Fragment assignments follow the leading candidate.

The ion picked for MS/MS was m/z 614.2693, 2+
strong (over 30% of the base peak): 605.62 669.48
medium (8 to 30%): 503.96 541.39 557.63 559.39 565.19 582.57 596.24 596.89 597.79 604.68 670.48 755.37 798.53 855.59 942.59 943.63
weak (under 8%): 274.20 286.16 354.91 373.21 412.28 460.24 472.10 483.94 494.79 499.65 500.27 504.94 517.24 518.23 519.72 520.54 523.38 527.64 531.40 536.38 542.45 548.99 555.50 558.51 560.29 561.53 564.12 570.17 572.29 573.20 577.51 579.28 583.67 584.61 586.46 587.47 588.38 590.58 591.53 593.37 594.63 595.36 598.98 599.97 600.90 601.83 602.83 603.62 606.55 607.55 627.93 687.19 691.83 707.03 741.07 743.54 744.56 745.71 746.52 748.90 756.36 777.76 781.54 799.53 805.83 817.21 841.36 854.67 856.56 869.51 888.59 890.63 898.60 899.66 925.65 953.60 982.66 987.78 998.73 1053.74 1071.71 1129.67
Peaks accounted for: y5 = 669.48; parent-18^2 = 605.62; b6 = 559.39; y5 13C = 670.48; y7 = 855.59; y8 = 942.59; b6-18 = 541.39; y6 = 798.53; y8 13C = 943.63; y10^2 = 565.19; y7 13C = 856.56; b6 13C = 560.29; b6-18 13C = 542.45; y6 13C = 799.53; b8 = 743.54
Match: VGESGEPSM(ox)YR (very high, 99%)
Elemental formula: C50H78N14O20S | Calculated monoisotopic mass: 1226.5238 Da | Precursor mass error: +0.2 ppm | Share of listed intensity explained: 45% | Cleavages seen: 6 of 10 | Precursor neutral mass: 1226.524 Da | Order taken from the database: G2-E3, P7-S8, M9-R11

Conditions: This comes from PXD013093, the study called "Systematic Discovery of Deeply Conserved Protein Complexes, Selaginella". The sample derives from Selaginella moellendorffii. Sample details: run type: fraction series; material: green tissue; extract: native protein extract, size exclusion chromatography; fraction: SEC fraction 06. Protein cleavage by trypsin. Mass spectrometer: Orbitrap Fusion Lumos. Fragment tolerance: 0.5 m/z.